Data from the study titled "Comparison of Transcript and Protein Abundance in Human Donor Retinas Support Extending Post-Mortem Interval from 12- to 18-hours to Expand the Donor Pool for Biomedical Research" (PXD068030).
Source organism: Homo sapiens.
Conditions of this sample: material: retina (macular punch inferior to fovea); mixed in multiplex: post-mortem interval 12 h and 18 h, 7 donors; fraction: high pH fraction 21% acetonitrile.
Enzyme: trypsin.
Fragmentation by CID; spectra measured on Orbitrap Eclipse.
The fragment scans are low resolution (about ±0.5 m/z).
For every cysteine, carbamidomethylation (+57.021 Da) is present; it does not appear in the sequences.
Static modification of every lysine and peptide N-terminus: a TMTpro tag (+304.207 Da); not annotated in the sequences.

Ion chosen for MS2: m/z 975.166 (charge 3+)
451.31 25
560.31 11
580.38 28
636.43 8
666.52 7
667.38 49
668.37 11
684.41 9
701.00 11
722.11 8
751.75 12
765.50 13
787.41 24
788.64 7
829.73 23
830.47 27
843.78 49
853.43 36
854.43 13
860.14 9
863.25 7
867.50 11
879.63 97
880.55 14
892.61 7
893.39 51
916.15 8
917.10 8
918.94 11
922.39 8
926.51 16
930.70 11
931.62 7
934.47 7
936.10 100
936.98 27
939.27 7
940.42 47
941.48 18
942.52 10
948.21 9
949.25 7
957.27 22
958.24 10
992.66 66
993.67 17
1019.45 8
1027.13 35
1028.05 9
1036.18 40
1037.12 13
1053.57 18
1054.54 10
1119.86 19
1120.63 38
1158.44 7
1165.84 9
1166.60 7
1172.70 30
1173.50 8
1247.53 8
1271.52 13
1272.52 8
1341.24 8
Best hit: EM(ox)YDADLLEEEVIISWSEK, near certain
Molecular formula: C118[13C]14H205N23[15N]4O44S
Calculated mass: 2922.4706 Da
Matched intensity: 56%
Bond coverage: 12 of 18
Protein: Eukaryotic translation initiation factor 5 (EIF5, P55010)
Measured neutral mass: 2922.476 Da
Peaks accounted for:
451.31 25 y1
560.31 11 n/a
580.38 28 y2
636.43 8 b8++
666.52 7 n/a
667.38 49 y3
668.37 11 y3 isotope
684.41 9 n/a
701.00 11 b9++
722.11 8 n/a
751.75 12 n/a
765.50 13 b10++
787.41 24 n/a
788.64 7 n/a
829.73 23 b11++
830.47 27 n/a
843.78 49 n/a
853.43 36 y4
854.43 13 y4 isotope
860.14 9 n/a
863.25 7 n/a
867.50 11 n/a
879.63 97 b12++
880.55 14 n/a
892.61 7 n/a
893.39 51 n/a
916.15 8 n/a
917.10 8 n/a
918.94 11 n/a
922.39 8 y5-H2O
926.51 16 n/a
930.70 11 n/a
931.62 7 n/a
934.47 7 n/a
936.10 100 b13++
936.98 27 n/a
939.27 7 n/a
940.42 47 y5
941.48 18 y5 isotope
942.52 10 n/a
948.21 9 n/a
949.25 7 n/a
957.27 22 n/a
958.24 10 n/a
992.66 66 b14++
993.67 17 n/a
1019.45 8 n/a
1027.13 35 b15-H2O++
1028.05 9 n/a
1036.18 40 b15++
1037.12 13 n/a
1053.57 18 y6
1054.54 10 y6 isotope
1119.86 19 n/a
1120.63 38 n/a
1158.44 7 b7
1165.84 9 n/a
1166.60 7 n/a
1172.70 30 b17++
1173.50 8 n/a
1247.53 8 n/a
1271.52 13 b8
1272.52 8 b8 isotope
1341.24 8 n/a